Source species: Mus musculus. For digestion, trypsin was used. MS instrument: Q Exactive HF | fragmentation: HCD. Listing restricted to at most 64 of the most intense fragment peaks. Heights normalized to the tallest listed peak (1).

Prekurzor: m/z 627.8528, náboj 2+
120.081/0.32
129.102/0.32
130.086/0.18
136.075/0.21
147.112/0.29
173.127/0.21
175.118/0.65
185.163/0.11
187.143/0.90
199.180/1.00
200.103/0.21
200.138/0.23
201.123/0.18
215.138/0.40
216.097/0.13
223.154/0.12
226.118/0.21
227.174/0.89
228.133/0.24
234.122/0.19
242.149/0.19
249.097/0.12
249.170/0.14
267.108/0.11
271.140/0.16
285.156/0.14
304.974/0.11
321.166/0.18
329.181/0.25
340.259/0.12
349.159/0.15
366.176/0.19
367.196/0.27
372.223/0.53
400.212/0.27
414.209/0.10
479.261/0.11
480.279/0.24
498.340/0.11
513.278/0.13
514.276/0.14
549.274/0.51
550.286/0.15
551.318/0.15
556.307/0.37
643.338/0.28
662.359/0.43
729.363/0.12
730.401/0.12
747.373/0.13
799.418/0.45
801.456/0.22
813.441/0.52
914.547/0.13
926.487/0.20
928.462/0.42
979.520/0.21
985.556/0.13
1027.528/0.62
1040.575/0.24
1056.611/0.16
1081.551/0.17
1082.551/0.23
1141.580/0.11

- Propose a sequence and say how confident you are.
  TLNLGLSPSPQK
Probability correct: 0.99

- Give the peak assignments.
  129.102 -> y1-H2O; 130.086 -> y1-NH3; 147.112 -> y1; 187.143 -> a2; 215.138 -> b2; 285.156 -> int. NLG; 329.181 -> b3; 372.223 -> y3; 556.307 -> y5; 643.338 -> y6; 813.441 -> y8; 1040.575 -> y10
Apparently also in the isolation window: RQEVFSLSQPGGHPHNWTAISR [z=4] - 175.118 -> y1; 414.209 -> b3; 513.278 -> b4; 747.373 -> b6; 1081.551 -> y9